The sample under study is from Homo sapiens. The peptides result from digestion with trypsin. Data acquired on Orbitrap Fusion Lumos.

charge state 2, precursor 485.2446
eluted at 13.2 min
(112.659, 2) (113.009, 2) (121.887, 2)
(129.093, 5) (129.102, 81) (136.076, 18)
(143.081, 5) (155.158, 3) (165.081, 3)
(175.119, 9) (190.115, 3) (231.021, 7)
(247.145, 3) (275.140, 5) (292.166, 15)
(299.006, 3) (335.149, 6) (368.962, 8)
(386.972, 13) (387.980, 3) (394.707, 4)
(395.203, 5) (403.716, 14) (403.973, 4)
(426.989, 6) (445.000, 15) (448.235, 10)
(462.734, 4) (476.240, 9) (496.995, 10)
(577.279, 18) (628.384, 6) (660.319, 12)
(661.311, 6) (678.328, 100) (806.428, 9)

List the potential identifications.
YKTELC(+57.02)R [firm]

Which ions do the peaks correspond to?
y5 678.328, y4 577.279, imm Y 136.076, b2 292.166, y6++ 403.716, y5-H2O 660.319, y3 448.235, precursor-H2O++ 476.240, y1 175.119, y6 806.428, y2 335.149, b2-NH3 275.140, y6-NH3++ 395.203, y6-H2O++ 394.707

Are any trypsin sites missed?
missed=1; after K2.